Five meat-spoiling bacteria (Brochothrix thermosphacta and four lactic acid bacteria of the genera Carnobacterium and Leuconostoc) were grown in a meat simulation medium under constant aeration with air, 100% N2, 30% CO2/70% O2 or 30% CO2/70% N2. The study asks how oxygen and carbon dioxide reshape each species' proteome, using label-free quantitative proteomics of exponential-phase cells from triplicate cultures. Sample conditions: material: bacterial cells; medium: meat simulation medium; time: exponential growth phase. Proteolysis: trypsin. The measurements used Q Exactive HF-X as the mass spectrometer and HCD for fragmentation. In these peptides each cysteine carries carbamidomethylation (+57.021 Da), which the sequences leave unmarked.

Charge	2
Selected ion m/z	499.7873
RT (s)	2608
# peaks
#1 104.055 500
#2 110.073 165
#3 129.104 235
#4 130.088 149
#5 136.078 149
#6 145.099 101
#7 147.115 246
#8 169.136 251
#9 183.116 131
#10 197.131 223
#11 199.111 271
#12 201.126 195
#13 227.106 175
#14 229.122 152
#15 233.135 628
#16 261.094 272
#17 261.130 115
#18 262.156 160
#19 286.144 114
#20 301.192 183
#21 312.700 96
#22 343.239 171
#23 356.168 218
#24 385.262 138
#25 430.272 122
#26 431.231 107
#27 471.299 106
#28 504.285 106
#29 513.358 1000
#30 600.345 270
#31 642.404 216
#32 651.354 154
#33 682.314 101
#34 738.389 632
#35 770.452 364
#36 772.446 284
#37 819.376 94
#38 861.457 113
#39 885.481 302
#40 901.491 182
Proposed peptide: LDGIEGIGPK [firm, 99%]
Calculated monoisotopic mass: 997.5444 Da
Intensity explained: 25%
Organism: Brochothrix thermosphacta
Measured neutral mass: 997.560 Da
Order taken from the database: G6-I7, G8-P9
Ions assigned: 129.10 = y1-H2O, 130.09 = y1-NH3, 147.12 = y1, 201.13 = a2, 229.12 = b2, 286.14 = b3, 301.19 = y3, 471.30 = y5, 600.35 = y6, 770.45 = y8, 885.48 = y9